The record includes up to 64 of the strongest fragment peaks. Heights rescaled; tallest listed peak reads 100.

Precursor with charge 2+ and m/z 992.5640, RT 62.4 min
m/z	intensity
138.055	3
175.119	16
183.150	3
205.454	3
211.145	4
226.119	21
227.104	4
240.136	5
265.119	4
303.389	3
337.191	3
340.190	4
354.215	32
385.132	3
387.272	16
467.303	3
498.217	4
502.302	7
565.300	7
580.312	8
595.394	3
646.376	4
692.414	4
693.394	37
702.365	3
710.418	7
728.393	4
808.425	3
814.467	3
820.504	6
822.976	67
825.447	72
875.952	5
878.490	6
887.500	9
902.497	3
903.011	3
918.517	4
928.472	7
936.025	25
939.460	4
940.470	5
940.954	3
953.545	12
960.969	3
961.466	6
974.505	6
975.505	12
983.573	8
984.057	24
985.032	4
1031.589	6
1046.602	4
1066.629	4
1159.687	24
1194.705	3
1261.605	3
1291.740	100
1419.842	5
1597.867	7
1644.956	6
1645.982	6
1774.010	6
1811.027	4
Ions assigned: 175.119 = y1 +R; 387.272 = y3 +IV; 502.302 = y4 +D; 728.393 = y6 +PE; 825.447 = y7 +P; 953.545 = y8 +K; 1066.629 = y9 +L; 1194.705 = y10 +Q; 1291.740 = y11 +P; 646.376 = y11++; 1419.842 = y12 +K; 710.418 = y12++; 1644.956 = y14 +PQ; 822.976 = y14++; 1774.010 = y15 +E; 887.500 = y15++; 936.025 = y16++ +P; 211.145 = b2 +IP; 340.190 = b3 +E; 565.300 = b5 +PQ; 693.394 = b6 +K; 918.517 = b8 +PQ; 1031.589 = b9 +L; 1159.687 = b10 +K; 1597.867 = b14; 808.425 = y7-NH3; 814.467 = y14-NH3++; 878.490 = y15-H2O++; 183.150 = a2; 983.573 = prec-H2O++; 984.057 = prec-NH3++; 226.119 = int PQ; 227.104 = int PE; 354.215 = int PQK; 467.303 = int KPQL; 580.312 = int PEPQK; 692.414 = int PQKPQL
Match: IPEPQKPQLKPPEDIVR
Est. probability: 0.99
Share of listed intensity explained: 83%
Cleavages seen: 13 of 16
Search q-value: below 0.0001
From protein: Tight junction protein 1 (TJP1, Q07157)
Residues: 1326-1342
Stretches of unproven order: P4-Q5, P12-E13, I15-V16

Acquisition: Species sampled: Homo sapiens. Digested with trypsin. Note that the data were acquired on Q Exactive HF with HCD fragmentation.